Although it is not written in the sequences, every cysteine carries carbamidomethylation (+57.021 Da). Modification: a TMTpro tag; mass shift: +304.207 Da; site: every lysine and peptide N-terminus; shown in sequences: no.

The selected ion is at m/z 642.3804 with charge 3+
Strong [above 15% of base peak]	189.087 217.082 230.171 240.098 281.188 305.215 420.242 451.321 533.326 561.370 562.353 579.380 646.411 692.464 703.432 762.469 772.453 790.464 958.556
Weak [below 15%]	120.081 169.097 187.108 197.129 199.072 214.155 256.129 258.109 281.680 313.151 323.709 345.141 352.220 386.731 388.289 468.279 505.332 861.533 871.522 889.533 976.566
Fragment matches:
169.097,int SV-18
187.108,int SV
189.087,int SE-28
199.072,int SE-18
217.082,int SE
240.098,int EQ-18
258.109,int EQ
281.680,y2-17^2
305.215,intact tag
345.141,int SEQ
420.242,b1
451.321,y1
505.332,a2
533.326,b2
561.370,y2-18
562.353,y2-17
579.380,y2
646.411,b3
692.464,y3
703.432,b4
762.469,a5
772.453,b5-18
790.464,b5
861.533,a6
871.522,b6-18
889.533,b6
958.556,b7-18
976.566,b7
Sequence: DILGSVSEQIQK, firm, 99%
PTMs: only the fixed ones
Chemical formula: C72[13C]14H147N17[15N]4O27
Theoretical neutral mass: 1924.1126 Da
Mass error: +3.5 ppm
Share of listed intensity explained: 87%
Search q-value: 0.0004
Order not shown by the fragments: E8-Q9

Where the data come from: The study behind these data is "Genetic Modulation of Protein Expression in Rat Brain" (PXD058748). Species: Rattus norvegicus. Experimental condition: material: whole brain. The proteins underwent trypsin digestion. Precursors were fragmented using HCD; instrument: Orbitrap Fusion.